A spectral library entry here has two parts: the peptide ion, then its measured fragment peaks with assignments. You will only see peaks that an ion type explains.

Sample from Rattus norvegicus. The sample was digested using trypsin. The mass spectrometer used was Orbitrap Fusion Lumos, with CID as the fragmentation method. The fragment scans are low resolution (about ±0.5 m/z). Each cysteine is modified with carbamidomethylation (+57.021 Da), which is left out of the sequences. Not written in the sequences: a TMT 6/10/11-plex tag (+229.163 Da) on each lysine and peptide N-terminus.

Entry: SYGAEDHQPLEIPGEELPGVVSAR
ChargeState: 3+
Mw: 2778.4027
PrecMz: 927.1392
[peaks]
559.48  0.44 b8 2+
605.77  0.05 y12 2+
607.77  0.02 b9 2+
664.59  0.11 b10 2+
685.38  0.16 y7
686.37  0.03 y7 iso1
729.04  0.76 b11 2+
737.35  0.04 b5
785.67  1.00 b12 2+
798.46  0.06 y8
832.17  0.09 y16 2+
834.12  0.05 b13 2+
852.39  0.11 b6
964.57  0.03 y18 2+
989.46  0.10 b7
990.57  0.02 b7 iso1
991.69  0.08 b16 2+
1022.32  0.03 y19 2+
1047.96  0.07 b17 2+
1056.63  0.02 y10
1113.62  0.05 y11
1114.64  0.02 y11 iso1
1117.57  0.26 b8
1118.56  0.09 b8 iso1
1174.82  0.04 b20 2+
1210.74  0.99 y12
1211.70  0.47 y12 iso1
1323.79  0.10 y13
1324.81  0.05 y13 iso1
1452.78  0.03 y14
1569.81  0.04 b12
1570.82  0.03 b12 iso1
1662.93  0.10 y16
1663.98  0.08 y16 iso1
$$$$
Certainty: 99%

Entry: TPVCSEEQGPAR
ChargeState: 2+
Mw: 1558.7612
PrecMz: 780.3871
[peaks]
303.23  0.08 a1
331.20  0.23 b1
511.21  0.04 y5-NH3
527.31  0.05 b3
528.32  0.14 y5
657.31  0.14 y6
687.41  0.05 b4
746.57  0.05 a5
771.53  0.60 precursor-H2O 2+
873.45  0.07 y8
903.47  0.11 b6
1032.52  0.22 b7
1033.45  0.14 y9
1160.49  0.08 b8
1217.63  0.05 b9
1229.60  1.00 y11
1230.55  0.11 y11 iso1
1385.71  0.07 b11
$$$$
Certainty: 99%

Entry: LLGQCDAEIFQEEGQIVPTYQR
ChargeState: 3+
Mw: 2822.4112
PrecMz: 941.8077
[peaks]
646.29  0.03 y5-H2O
664.32  0.67 y5
665.33  0.15 y5 iso1
763.40  0.15 y6
764.34  0.05 y6 iso1
817.52  0.03 b12 2+
876.51  0.03 y7
877.70  0.02 y7 iso1
882.26  0.03 b13 2+
974.68  0.07 b15 2+
1004.61  0.01 y8
1031.35  1.00 b16 2+
1061.55  0.02 y9
1080.57  0.36 b17 2+
1116.62  0.03 b8
1117.48  0.02 b8 iso1
1229.65  0.10 b9
1230.68  0.03 b9 iso1
1376.78  0.04 b10
1377.79  0.02 b10 iso1
1504.88  0.02 b11
1505.87  0.01 b11 iso1
$$$$
Certainty: 99%

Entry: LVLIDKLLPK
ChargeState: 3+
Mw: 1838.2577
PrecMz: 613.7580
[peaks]
343.20  0.06 b1
376.28  0.13 y1
442.28  0.09 b2
473.36  0.52 y2
474.31  0.17 y2 iso1
529.10  1.00 y5 2+
555.37  0.07 b3
586.42  0.33 y3
587.49  0.10 y3 iso1
607.85  0.08 precursor-H2O 3+
643.43  0.11 y7 2+
684.16  0.86 b8 2+
699.63  0.20 y8 2+ or y4
748.96  0.08 y9 2+
783.49  0.37 b5
784.45  0.19 b5 iso1
$$$$
Certainty: 99%

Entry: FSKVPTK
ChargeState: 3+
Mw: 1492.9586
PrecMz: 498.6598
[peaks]
230.20  0.18 y2-H2O 2+
349.25  0.05 a1
376.28  0.14 y1
411.37  0.45 b3 2+
460.89  1.00 b4 2+
464.28  0.05 b2
492.70  0.27 precursor-H2O 3+
515.80  0.07 y5 2+
559.30  0.21 y6 2+
574.33  0.64 y3
575.31  0.12 y3 iso1
673.41  0.07 y4
821.44  0.13 b3
822.41  0.08 b3 iso1
$$$$
Certainty: 99%